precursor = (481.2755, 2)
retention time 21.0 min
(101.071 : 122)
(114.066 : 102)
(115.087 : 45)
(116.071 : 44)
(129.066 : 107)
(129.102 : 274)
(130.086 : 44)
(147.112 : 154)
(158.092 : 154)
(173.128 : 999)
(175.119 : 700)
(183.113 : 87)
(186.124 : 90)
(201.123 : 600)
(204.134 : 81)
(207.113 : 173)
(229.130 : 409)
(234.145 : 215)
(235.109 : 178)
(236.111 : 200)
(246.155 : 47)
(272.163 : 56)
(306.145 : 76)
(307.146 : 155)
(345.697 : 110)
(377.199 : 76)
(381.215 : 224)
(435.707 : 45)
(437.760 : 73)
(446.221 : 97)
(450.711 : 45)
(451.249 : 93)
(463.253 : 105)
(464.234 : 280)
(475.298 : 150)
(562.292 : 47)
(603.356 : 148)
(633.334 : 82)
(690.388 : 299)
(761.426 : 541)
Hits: {"SLASQATRK": "99%"}
Calculated mass: 960.5352 Da | Precursor mass error: +1.3 ppm | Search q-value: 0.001 | Organism: Homo sapiens | Observed mass: 960.536 Da
Fragment annotation: 147.112 [y1], 475.298 [y4], 603.356 [y5], 690.388 [y6], 345.697 [y6++], 761.426 [y7], 381.215 [y7++], 437.760 [y8++], 201.123 [b2], 272.163 [b3], 129.102 [y1-H2O], 130.086 [y1-NH3], 183.113 [b2-H2O], 173.128 [a2], 101.071 [imm(Q)]

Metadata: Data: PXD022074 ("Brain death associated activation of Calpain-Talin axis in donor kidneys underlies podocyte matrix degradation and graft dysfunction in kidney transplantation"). The biological source of the sample is Homo sapiens. Conditions of this sample: run type: fraction series; material: kidney cortex biopsy, pooled; fraction: gel slice 12. The digestion used trypsin. MS used: Q Exactive HF.